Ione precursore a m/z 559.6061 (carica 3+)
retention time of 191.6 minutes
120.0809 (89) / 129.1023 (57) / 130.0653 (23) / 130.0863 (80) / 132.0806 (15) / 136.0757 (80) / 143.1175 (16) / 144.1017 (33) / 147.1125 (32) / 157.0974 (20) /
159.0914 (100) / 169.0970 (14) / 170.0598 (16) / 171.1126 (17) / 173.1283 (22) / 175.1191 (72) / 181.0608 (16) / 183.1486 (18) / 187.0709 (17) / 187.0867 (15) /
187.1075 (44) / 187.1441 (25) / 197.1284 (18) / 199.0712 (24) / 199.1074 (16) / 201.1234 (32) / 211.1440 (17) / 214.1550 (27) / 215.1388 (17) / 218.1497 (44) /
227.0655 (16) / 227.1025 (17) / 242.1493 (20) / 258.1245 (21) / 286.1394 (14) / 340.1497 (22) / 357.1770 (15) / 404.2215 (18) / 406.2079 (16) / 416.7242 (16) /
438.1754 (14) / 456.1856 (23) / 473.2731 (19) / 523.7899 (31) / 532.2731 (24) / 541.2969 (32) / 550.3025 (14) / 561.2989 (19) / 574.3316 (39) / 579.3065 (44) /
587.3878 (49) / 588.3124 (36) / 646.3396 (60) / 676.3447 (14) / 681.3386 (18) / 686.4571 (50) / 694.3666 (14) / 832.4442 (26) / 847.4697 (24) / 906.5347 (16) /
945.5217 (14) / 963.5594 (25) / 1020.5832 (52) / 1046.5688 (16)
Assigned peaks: y1 +K = 147.1125, y2 +A = 218.1497, y6 = 646.3396, y7 +K[Carboxymethyl] = 832.4442, y7 2+ = 416.7242, y8 +L = 945.5217, y8 2+ = 473.2731, y9 +T = 1046.5688, y9 2+ = 523.7899, y10 2+ +E = 588.3124, y11 2+ +W = 681.3386, y1-H2O = 129.1023, y1-NH3 = 130.0863, y2-NH3 = 201.1234, y10-H2O 2+ = 579.3065, b2-H2O = 227.0655, Imm-W = 159.0914
Ranking: {"EDAWETLK[Carboxymethyl]GELEAK": "likely, 75%"}
Precursor neutral mass: 1675.796 Da

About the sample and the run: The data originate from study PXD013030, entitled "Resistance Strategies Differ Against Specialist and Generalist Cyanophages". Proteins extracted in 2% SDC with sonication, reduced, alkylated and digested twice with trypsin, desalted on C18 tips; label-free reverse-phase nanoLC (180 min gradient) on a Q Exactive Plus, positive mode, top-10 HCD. Protease for the digest: trypsin. Dissociation method: HCD.